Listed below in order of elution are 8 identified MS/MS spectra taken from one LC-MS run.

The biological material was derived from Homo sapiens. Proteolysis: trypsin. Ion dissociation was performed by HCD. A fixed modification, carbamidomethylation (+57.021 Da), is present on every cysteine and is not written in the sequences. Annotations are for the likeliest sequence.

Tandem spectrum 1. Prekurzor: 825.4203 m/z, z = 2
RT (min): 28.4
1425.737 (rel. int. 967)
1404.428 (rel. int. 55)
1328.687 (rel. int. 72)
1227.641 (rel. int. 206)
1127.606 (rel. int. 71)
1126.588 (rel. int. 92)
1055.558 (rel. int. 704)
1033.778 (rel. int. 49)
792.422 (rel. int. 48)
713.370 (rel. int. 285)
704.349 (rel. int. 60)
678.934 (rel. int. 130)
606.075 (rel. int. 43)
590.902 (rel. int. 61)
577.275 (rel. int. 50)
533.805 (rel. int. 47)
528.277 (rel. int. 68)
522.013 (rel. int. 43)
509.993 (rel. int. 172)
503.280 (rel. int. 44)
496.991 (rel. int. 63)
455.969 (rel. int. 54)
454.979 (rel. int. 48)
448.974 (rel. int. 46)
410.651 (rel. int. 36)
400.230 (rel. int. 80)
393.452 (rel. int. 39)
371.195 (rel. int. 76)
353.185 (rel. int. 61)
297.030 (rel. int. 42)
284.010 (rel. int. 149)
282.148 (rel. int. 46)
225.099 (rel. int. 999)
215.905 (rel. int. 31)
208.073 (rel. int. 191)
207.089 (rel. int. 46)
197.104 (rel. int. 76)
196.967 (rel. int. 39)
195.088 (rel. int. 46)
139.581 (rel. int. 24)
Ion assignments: 197.104 a2+ | 207.089 b2-H2O+ | 225.099 b2+ | 371.195 internal PTTA | 400.230 y3+ | 528.277 y9++ | 577.275 b6-H2O+ | 713.370 y13++ | 1055.558 y9+ | 1126.588 y10+ | 1227.641 y11+ | 1328.687 y12+ | 1425.737 y13+
Proposed sequence: SHPTTAPTETNIPQR
Posterior probability: 90%
Runners-up: n/a
Matched intensity: 68%

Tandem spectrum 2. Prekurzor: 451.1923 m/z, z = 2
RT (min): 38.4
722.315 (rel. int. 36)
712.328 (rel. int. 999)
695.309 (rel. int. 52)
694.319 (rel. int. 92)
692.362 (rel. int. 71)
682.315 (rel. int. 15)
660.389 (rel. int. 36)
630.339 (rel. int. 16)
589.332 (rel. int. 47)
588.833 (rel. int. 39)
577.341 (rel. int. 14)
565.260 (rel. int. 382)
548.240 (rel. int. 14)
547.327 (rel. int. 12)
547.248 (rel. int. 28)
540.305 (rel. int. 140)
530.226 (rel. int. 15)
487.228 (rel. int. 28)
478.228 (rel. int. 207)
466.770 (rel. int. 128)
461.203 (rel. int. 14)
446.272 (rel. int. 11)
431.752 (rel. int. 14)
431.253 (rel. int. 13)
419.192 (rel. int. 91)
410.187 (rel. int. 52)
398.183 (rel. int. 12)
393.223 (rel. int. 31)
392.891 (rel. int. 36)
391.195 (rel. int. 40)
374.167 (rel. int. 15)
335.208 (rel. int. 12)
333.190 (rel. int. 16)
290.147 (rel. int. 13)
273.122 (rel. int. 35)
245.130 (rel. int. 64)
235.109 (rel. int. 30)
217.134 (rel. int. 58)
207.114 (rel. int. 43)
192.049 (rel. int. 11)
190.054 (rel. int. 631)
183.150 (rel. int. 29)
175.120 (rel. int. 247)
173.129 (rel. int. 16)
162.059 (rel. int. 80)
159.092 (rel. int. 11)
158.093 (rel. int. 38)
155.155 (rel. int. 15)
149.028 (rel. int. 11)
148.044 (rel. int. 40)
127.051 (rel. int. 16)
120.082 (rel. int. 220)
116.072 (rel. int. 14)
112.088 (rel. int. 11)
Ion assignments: 112.088 R-NH3 immonium | 120.082 F immonium | 158.093 y1-NH3+ | 162.059 a1+ | 175.120 y1+ | 190.054 b1+ | 207.114 internal FS-CO | 235.109 internal FS | 273.122 y2-NH3+ | 290.147 y2+ | 374.167 y3-NH3+ | 391.195 y3+ | 419.192 precursor-CH4SO++ | 461.203 y4-NH3+ | 478.228 y4+ | 547.248 y5-H2O+ | 548.240 b5-CH4SO+ | 565.260 y5+ | 694.319 y6-H2O+ | 695.309 y6-NH3+ | 712.328 y6+
Proposed sequence: (ac)-M(ox)FSSTDR
Posterior probability: 99%
Runners-up: n/a
Matched intensity: 75%

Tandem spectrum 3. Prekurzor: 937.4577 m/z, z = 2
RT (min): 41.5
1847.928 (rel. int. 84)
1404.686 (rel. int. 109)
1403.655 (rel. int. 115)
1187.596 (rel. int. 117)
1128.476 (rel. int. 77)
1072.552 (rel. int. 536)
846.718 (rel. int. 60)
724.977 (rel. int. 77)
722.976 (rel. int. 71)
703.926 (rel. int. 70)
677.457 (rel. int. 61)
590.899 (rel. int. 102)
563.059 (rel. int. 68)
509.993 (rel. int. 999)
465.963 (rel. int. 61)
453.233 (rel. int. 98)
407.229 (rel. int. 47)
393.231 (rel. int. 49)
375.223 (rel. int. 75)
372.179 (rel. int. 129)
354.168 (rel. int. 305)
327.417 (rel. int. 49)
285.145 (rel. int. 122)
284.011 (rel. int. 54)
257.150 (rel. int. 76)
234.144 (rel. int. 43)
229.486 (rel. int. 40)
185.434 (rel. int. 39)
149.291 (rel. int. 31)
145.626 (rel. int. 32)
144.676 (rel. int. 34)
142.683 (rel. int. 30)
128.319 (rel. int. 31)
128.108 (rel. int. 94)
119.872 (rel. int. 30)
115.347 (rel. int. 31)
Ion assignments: 128.108 a1+ | 257.150 a2+ | 285.145 b2+ | 354.168 b3-H2O+ | 372.179 b3+ | 375.223 y3+ | 453.233 b4-H2O+ | 1072.552 y9+ | 1187.596 y10+ | 1403.655 y12+
Proposed sequence: (ac)-LESVSEDPTQLEEVEK
Posterior probability: 90%
Runners-up: n/a
Matched intensity: 41%

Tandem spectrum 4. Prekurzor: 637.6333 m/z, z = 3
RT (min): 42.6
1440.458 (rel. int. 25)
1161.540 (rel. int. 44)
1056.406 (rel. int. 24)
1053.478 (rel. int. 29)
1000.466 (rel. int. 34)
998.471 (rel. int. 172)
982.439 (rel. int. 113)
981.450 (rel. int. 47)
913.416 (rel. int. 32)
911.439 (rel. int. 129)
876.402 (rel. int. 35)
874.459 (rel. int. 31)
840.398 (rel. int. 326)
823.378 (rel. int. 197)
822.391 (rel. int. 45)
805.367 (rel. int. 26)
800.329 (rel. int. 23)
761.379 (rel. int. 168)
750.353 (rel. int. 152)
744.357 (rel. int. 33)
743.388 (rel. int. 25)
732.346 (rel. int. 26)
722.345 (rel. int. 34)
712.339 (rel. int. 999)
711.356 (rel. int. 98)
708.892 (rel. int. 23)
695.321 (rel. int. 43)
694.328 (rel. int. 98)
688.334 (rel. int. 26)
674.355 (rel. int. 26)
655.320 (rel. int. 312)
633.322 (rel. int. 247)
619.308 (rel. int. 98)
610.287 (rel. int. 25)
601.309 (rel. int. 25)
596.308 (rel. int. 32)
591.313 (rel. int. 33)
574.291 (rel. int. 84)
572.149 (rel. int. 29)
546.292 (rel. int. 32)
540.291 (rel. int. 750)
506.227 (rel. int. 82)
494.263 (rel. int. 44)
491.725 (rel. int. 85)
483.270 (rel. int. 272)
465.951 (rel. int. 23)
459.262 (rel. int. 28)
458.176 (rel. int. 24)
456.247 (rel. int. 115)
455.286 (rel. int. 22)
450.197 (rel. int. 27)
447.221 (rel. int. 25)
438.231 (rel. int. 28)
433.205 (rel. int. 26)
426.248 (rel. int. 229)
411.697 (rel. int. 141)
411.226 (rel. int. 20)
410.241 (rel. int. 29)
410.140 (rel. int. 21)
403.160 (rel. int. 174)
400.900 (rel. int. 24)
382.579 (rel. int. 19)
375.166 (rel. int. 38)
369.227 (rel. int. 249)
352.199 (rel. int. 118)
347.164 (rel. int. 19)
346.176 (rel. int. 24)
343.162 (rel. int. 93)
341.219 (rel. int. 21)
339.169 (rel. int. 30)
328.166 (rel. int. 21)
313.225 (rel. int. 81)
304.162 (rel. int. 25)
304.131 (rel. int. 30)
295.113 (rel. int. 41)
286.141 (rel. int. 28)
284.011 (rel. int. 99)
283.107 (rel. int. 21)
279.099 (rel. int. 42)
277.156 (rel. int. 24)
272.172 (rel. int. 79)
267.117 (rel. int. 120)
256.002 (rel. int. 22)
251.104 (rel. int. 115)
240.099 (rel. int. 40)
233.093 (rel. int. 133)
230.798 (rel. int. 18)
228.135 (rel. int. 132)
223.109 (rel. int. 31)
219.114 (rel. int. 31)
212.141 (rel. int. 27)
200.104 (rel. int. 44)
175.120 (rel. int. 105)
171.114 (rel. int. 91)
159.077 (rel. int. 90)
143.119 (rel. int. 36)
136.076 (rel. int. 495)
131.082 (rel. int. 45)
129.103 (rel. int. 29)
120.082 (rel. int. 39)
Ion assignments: 131.082 internal SA-CO | 136.076 Y immonium | 143.119 a2+ | 159.077 internal SA | 171.114 b2+ | 175.120 y1+ | 200.104 internal AQ | 223.109 internal YS-CO | 228.135 b3+ | 233.093 internal YS-H2O | 251.104 internal YS | 267.117 internal YM-CO | 272.172 y2+ | 279.099 internal DY | 286.141 internal GLD | 295.113 internal YM | 313.225 a4+ | 328.166 y7++ | 341.219 b4+ | 343.162 internal GGLD | 352.199 y3-NH3+ | 369.227 y3+ | 410.140 internal DYM | 426.248 y4+ | 450.197 internal YSAQ | 456.247 b5+ | 458.176 internal YMY | 483.270 y5+ | 540.291 y6+ | 591.313 a6+ | 619.308 b6+ | 655.320 y7+ | 695.321 y8-NH3+ | 712.339 y8+ | 732.346 b7-H2O+ | 750.353 b7+ | 823.378 y9-NH3+ | 840.398 y9+ | 911.439 y10+ | 913.416 b8+ | 981.450 y11-NH3+ | 982.439 b9-H2O+ | 998.471 y11+ | 1053.478 b10-H2O+ | 1161.540 y12+
Proposed sequence: LGGLDYMYSAQGN(deam)GGGPPR
Posterior probability: 99%
Runners-up: n/a
Matched intensity: 72%

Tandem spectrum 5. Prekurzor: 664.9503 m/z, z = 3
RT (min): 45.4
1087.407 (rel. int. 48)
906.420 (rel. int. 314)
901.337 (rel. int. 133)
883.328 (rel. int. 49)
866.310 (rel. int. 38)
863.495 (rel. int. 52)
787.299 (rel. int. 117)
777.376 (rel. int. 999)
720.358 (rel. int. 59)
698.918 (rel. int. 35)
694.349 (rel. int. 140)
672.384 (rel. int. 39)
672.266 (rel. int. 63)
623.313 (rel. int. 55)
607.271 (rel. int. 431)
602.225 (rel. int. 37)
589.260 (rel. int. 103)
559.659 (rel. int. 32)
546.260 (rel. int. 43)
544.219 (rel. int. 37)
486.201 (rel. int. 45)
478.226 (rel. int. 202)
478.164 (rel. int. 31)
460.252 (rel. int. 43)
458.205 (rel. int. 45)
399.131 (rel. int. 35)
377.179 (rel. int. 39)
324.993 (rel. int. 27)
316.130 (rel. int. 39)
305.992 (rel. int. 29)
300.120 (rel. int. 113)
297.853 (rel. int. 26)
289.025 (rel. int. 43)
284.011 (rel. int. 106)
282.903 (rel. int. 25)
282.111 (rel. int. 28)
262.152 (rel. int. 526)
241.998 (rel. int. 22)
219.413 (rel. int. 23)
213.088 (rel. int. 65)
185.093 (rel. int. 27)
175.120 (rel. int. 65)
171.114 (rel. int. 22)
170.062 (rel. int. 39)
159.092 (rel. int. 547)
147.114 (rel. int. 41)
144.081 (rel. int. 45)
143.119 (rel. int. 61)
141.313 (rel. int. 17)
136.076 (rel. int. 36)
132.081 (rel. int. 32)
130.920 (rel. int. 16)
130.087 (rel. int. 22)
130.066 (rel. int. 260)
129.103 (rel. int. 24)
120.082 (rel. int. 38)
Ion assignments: 143.119 internal GL-CO | 159.092 W immonium | 171.114 internal GL | 175.120 y1+ | 185.093 a2+ | 213.088 b2+ | 262.152 y2+ | 282.111 b3-H2O+ | 300.120 b3+ | 316.130 internal WE | 377.179 y3+ | 458.205 a4+ | 478.226 y4+ | 486.201 b4+ | 589.260 y5-H2O+ | 607.271 y5+ | 672.266 b6+ | 720.358 y6+ | 777.376 y7+ | 787.299 b7+ | 883.328 b8-H2O+ | 901.337 b8+ | 906.420 y8+ | 1087.407 b9+
Proposed sequence: PDSWGEDNWEGLETDSR
Posterior probability: 99%
Runners-up: n/a
Matched intensity: 74%

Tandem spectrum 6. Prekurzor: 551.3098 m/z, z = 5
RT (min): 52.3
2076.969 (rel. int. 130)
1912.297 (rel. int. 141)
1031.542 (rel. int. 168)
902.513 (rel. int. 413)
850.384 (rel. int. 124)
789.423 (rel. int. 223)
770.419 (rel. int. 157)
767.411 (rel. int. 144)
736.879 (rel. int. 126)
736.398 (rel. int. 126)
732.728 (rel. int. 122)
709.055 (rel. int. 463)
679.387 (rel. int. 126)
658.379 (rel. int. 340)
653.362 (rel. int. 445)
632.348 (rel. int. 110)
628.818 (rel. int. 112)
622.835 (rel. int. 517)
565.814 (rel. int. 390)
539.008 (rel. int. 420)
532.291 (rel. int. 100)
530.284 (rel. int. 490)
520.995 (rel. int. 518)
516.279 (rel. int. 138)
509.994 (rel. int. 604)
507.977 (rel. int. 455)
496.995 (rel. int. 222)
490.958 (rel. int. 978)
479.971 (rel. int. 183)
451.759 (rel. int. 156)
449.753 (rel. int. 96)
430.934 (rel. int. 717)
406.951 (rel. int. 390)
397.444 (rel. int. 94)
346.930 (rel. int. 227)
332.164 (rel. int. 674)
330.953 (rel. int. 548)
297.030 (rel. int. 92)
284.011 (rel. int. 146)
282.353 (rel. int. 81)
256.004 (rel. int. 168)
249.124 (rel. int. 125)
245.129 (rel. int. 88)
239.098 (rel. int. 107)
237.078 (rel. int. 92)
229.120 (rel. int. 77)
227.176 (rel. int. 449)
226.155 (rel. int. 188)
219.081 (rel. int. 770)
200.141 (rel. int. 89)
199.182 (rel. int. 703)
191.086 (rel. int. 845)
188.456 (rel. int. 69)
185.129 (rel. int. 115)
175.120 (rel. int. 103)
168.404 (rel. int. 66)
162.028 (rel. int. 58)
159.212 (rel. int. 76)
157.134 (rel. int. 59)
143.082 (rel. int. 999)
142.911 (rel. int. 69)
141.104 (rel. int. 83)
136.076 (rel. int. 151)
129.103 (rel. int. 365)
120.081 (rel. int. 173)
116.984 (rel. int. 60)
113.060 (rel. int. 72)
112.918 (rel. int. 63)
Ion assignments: 120.081 F immonium | 175.120 y1+ | 191.086 a2+ | 219.081 b2+ | 332.164 b3+ | 451.759 y7++ | 516.279 y8++ | 530.284 y4+ | 565.814 y9++ | 622.835 y10++ | 653.362 internal PKLNEA | 658.379 y5+ | 679.387 y11++ | 736.398 y12++ | 789.423 y6+ | 902.513 y7+ | 1031.542 y8+
Proposed sequence: SMLLLAPKLNEANLNVELMKHFAR
Posterior probability: 99%
Runners-up: n/a
Matched intensity: 34%

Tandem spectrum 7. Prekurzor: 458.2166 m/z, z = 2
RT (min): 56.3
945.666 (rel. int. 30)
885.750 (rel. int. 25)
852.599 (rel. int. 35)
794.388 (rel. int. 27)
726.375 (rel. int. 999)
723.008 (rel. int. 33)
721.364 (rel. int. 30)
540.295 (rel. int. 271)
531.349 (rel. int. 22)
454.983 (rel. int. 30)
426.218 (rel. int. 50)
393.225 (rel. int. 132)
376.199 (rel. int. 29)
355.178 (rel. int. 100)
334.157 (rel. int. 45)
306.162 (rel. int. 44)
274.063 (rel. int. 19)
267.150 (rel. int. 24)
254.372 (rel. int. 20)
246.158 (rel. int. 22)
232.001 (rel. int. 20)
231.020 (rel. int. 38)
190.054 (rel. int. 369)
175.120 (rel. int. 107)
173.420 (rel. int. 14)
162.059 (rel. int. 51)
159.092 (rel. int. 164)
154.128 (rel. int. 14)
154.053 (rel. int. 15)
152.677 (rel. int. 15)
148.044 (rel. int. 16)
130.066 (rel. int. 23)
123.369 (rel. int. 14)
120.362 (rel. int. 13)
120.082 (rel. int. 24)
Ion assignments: 120.082 F immonium | 159.092 W immonium | 162.059 a1+ | 175.120 y1+ | 190.054 b1+ | 246.158 y2+ | 306.162 internal WF-CO | 334.157 internal WF | 355.178 y5-NH3++ | 376.199 y3-NH3+ | 393.225 y3+ | 426.218 precursor-CH4SO++ | 540.295 y4+ | 726.375 y5+
Proposed sequence: (ac)-M(ox)WFFAR
Posterior probability: 99%
Runners-up: n/a
Matched intensity: 83%

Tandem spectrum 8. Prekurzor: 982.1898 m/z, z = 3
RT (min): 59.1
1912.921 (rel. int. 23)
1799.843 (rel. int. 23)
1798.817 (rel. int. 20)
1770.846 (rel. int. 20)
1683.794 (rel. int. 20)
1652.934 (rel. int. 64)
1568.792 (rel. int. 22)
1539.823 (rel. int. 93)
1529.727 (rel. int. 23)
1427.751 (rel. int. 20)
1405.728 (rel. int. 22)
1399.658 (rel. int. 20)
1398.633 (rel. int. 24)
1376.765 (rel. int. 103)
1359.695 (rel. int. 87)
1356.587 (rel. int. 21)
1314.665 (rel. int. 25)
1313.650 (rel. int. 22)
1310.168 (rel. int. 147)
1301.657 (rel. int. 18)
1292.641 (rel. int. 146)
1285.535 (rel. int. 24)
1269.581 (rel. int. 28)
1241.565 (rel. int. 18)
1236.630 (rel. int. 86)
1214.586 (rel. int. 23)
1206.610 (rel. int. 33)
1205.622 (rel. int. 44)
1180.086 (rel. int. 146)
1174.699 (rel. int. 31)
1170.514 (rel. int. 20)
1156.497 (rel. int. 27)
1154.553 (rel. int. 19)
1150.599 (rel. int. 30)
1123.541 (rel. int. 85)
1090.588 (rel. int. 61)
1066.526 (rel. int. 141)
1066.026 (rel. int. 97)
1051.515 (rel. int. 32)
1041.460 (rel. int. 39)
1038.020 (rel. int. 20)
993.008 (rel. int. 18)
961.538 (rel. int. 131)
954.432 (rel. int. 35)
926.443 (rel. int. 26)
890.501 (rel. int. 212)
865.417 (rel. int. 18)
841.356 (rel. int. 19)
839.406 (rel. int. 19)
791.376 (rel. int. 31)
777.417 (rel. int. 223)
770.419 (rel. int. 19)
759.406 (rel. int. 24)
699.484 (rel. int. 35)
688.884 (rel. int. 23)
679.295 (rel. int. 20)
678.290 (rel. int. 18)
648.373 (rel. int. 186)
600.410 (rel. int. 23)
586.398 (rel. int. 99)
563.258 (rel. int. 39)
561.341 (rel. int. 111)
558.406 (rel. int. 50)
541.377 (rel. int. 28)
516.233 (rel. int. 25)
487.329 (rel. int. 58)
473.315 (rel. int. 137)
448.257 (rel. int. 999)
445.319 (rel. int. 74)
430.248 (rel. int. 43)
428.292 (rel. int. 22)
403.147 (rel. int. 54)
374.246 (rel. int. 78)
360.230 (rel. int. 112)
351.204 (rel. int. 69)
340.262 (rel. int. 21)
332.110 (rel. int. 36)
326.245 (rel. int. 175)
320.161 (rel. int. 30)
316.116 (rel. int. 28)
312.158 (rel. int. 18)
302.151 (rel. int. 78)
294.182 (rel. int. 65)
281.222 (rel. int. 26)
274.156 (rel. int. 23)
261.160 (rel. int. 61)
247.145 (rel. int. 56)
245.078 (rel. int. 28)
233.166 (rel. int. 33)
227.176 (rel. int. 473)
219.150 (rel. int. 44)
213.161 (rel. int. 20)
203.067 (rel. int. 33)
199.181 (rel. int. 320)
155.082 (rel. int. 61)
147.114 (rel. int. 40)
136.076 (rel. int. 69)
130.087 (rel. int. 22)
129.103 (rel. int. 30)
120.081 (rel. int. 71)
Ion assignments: 120.081 F immonium | 129.103 y1-H2O+ | 130.087 y1-NH3+ | 136.076 Y immonium | 147.114 y1+ | 155.082 internal PG | 199.181 a2+ | 203.067 internal SD | 213.161 internal LV | 219.150 internal VF-CO | 227.176 b2+ | 233.166 internal FL-CO | 245.078 internal DE | 247.145 internal VF | 261.160 internal FL | 294.182 y2+ | 302.151 internal PGF | 316.116 internal DEA | 326.245 b3+ | 332.110 internal SDE | 351.204 y3+ | 360.230 internal LVF | 374.246 internal FLL | 403.147 internal SDEA | 430.248 y4-H2O+ | 445.319 a4+ | 448.257 y4+ | 473.315 b4+ | 558.406 a5+ | 561.341 y5+ | 586.398 b5+ | 648.373 y6+ | 688.884 b12++ | 699.484 b6+ | 759.406 y7-H2O+ | 770.419 b13++ | 777.417 y7+ | 890.501 y8+ | 961.538 y9+ | 1066.026 y19++ | 1066.526 y19++ M+1 | 1090.588 y10+ | 1123.541 y20++ | 1174.699 b10+ | 1180.086 y21++ | 1205.622 y11+ | 1236.630 y22++ | 1292.641 y12+ | 1301.657 y23-NH3++ | 1310.168 y23++ | 1359.695 y24++ | 1376.765 b12+ | 1405.728 y13+ | 1539.823 b13+ | 1568.792 y14+ | 1770.846 y16+
Proposed sequence: LLVFLLDGFRSDYISDEALESLPGFK
Posterior probability: 99%
Runners-up: n/a
Matched intensity: 84%